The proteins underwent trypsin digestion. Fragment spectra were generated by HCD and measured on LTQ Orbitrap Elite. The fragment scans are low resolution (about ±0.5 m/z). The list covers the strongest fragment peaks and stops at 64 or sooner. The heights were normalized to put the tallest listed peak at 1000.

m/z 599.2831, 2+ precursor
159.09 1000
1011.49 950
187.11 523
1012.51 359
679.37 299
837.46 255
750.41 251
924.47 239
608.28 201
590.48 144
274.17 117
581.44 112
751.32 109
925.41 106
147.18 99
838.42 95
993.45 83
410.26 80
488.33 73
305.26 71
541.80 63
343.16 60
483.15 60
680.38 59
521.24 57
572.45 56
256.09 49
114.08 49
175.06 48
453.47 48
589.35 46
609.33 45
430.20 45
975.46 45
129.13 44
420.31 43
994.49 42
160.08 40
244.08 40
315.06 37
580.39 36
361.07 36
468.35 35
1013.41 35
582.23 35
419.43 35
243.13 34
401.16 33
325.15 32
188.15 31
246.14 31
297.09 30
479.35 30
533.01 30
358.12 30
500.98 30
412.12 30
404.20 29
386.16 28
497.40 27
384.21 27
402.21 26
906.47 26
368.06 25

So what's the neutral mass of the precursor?
Take the m/z, subtract 1.00728, multiply what remains by 2, and you get 1196.552 Da.

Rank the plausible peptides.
{"SVSSSAASTDSAK": "firm"}

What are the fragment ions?
147.18 -> y1 +K | 305.26 -> y3 +SA | 521.24 -> y5 +TD | 608.28 -> y6 +S | 679.37 -> y7 +A | 750.41 -> y8 +A | 837.46 -> y9 +S | 924.47 -> y10 +S | 1011.49 -> y11 +S | 187.11 -> b2 +SV | 274.17 -> b3 +S | 129.13 -> y1-H2O | 906.47 -> y10-H2O | 993.45 -> y11-H2O | 256.09 -> b3-H2O | 343.16 -> b4-H2O | 430.20 -> b5-H2O | 159.09 -> a2 | 246.14 -> a3 | 590.48 -> precursor-H2O²⁺ | 609.33 -> y6 iso1 | 680.38 -> y7 iso1 | 751.32 -> y8 iso1 | 838.42 -> y9 iso1 | 925.41 -> y10 iso1 | 1012.51 -> y11 iso1

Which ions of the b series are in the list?
b2 and b3.